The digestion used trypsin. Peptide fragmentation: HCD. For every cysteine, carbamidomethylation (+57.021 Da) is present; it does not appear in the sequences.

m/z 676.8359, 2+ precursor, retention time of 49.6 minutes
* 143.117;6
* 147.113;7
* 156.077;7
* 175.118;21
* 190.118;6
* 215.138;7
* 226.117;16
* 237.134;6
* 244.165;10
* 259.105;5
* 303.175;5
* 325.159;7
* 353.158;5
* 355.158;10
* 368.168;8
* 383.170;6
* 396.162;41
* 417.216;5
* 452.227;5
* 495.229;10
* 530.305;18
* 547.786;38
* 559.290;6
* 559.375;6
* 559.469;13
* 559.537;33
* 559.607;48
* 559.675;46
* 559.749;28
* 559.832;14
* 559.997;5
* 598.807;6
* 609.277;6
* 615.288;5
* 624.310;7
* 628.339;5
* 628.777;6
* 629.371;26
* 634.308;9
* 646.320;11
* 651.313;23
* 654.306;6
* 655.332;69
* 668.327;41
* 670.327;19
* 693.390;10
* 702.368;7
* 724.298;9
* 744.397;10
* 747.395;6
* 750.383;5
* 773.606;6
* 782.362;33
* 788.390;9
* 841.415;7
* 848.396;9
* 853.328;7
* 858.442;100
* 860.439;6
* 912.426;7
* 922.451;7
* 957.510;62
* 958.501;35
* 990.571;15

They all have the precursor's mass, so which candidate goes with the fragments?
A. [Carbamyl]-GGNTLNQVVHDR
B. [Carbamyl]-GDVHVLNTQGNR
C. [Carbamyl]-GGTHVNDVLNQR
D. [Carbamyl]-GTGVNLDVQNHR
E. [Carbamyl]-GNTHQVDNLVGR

Pick C, [Carbamyl]-GGTHVNDVLNQR. b and y ions matched: 1 for A, 1 for B, 14 for C, 3 for D and 1 for E.

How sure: near certain, 99%
Assigned peaks: [(175.118, "y1"), (259.105, "b3"), (303.175, "y2"), (368.168, "a4"), (396.162, "b4"), (417.216, "y3"), (452.227, "int. THVN"), (495.229, "b5"), (530.305, "y4"), (547.786, "y9^2"), (609.277, "b6"), (629.371, "y5"), (668.327, "precursor-17^2"), (724.298, "b7"), (744.397, "y6"), (841.415, "y7-17"), (858.442, "y7"), (957.510, "y8")]